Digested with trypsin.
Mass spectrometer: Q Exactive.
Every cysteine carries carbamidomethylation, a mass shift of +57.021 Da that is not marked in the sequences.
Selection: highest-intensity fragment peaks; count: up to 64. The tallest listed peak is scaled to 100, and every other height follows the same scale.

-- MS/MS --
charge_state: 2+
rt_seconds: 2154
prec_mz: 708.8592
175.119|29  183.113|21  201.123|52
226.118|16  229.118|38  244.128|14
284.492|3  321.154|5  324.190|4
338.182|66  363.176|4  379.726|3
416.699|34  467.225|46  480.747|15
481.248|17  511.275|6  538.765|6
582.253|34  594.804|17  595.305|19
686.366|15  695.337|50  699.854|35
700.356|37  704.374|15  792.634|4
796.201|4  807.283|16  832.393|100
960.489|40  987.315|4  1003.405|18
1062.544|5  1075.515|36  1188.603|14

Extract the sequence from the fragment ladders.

A neutral mass of 1415.704 Da follows from the precursor at m/z 708.8592 with charge 2+.

Take water plus a proton (19.018) as the start and read the y series from the C-terminus:
y1 175.119: +156.101 = R
y2 338.182: +163.063 = Y
y3 467.225: +129.043 = E
y4 582.253: +115.028 = D
y5 695.337: +113.084 = L/I
y6 832.393: +137.056 = H
y7 960.489: +128.096 = K
y8 1075.515: +115.026 = D
y9 1188.603: +113.088 = L/I
Last y ion to whole peptide (MH+): 228.11 = tentatively D + L/I, or E + V, or M + P, order unknown

These steps get as far as {228.11}LDKHLDEYR, leaving the gaps open. Each L may be isoleucine.

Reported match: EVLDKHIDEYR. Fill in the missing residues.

228.11: EV, 228.111 by calculation
Calculated mass 1415.704 Da; observed 1415.704 Da.

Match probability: 99%
Peak labels:
m/z 832.393: y6
m/z 338.182: y2
m/z 201.123: a2
m/z 695.337: y5
m/z 467.225: y3
m/z 960.489: y7
m/z 229.118: b2
m/z 700.356: p-18^2 M+1
m/z 1075.515: y8
m/z 699.854: p-18^2
m/z 416.699: y6^2
m/z 582.253: y4
m/z 175.119: y1
m/z 595.305: y9^2 M+1
m/z 594.804: y9^2
m/z 481.248: y7^2 M+1
m/z 480.747: y7^2
m/z 704.374: b6-18
m/z 1188.603: y9
m/z 244.128: internal-DK
m/z 321.154: y2-17
m/z 324.190: b3-18